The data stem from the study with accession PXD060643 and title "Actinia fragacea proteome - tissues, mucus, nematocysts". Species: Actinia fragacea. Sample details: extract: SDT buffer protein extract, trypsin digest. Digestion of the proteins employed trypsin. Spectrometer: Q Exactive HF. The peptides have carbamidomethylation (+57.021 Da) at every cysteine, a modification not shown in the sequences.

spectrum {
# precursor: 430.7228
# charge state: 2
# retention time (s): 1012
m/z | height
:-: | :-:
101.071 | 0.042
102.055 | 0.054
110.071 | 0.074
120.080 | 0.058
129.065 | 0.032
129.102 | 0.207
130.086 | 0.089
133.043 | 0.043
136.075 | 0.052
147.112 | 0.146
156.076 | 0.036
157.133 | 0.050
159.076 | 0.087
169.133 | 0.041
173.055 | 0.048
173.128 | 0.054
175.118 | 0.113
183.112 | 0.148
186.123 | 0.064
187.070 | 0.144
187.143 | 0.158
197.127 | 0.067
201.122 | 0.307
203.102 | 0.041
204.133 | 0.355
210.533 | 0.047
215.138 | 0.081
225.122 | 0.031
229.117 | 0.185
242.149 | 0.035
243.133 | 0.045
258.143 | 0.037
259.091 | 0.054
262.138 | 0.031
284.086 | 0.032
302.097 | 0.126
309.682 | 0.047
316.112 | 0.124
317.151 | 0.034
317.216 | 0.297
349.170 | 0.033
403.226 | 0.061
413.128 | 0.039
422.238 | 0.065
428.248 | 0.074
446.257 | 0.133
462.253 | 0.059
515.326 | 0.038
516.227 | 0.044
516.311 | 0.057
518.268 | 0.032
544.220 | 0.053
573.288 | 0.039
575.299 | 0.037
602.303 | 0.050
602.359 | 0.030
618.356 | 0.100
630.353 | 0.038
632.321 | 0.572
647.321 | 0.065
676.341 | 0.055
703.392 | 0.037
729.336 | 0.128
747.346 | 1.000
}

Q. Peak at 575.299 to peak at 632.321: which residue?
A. Gap of 57.022 observed, consistent with residue mass 57.021 for glycine (G).

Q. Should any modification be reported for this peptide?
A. Negative.

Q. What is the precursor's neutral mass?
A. 859.431 Da, the result of (m/z minus 1.00728) times 2.

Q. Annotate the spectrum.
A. y1 +K (147.11), y2 +G (204.13), y3 +L (317.22), y4 +E (446.26), y5 +E (575.30), y6 +G (632.32), y7 +D (747.35), b2 +ID (229.12), b5 +GEE (544.22), y1-H2O (129.10), y1-NH3 (130.09), y2-H2O (186.12), y4-H2O (428.25), y7-H2O (729.34), a2 (201.12), a3 (258.14), a5 (516.23), int. GE-CO (159.08), int. DG (173.06), int. GE (187.07), int. EL-CO (215.14), int. EL-H2O (225.12), int. EL (243.13), int. EE (259.09), int. DGE-H2O (284.09), int. DGE (302.10), int. GEE (316.11), imm(E) (102.06)

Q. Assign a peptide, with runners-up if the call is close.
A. IDGEELGK [99%]